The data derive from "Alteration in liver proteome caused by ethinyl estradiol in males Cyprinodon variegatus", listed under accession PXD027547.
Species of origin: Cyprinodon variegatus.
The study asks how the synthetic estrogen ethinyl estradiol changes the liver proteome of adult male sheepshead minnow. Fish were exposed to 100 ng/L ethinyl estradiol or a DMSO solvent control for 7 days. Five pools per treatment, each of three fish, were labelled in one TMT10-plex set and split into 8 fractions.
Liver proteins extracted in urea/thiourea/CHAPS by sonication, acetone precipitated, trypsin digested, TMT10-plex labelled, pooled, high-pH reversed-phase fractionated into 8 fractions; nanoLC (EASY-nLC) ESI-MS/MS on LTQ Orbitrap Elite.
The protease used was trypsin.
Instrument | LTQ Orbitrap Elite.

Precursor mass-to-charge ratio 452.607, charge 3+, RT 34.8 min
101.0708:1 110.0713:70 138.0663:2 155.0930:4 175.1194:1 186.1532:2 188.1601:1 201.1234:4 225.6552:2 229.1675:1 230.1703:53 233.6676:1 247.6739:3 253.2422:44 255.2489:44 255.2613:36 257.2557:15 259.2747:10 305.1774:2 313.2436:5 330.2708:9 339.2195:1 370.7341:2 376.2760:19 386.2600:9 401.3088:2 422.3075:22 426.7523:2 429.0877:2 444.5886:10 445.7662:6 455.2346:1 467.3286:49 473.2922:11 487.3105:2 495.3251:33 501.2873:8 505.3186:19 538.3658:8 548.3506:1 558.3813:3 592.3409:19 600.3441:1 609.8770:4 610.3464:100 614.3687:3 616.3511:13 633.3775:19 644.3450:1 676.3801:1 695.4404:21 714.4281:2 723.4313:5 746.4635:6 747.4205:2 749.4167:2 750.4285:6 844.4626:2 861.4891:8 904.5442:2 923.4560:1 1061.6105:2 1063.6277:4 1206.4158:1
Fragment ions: 376.2760 (y_1+ +K[+229.1629]) | 505.3186 (y_2+ +E) | 633.3775 (y_3+ +Q) | 746.4635 (y_4+ +I) | 861.4891 (y_5+ +D) | 609.8770 (y_6++ +K[+229.1629]) | 495.3251 (b_2+ +HK[+229.1629]) | 610.3464 (b_3+ +D) | 723.4313 (b_4+ +I) | 487.3105 (y_2-H2O+) | 616.3511 (y_3-NH3+) | 844.4626 (y_5-NH3+) | 592.3409 (b_3-H2O+) | 467.3286 (a_2+) | 695.4404 (a_4+) | 473.2922 (int K[+229.1629]D) | 101.0708 (imm(Q)) | 110.0713 (imm(H)) | 230.1703 (intact tag)
First choice: HK[+229.1629]DIQEK[+229.1629]
ID confidence: 99%
Runners-up: none found
Mods: a TMT 6/10/11-plex tag on K2 and a TMT 6/10/11-plex tag on K7 | Formula: C54[13C]8H104N14[15N]2O17 | Matched intensity: 61% | Bonds covered: 6 of 6 | Order taken from the database: none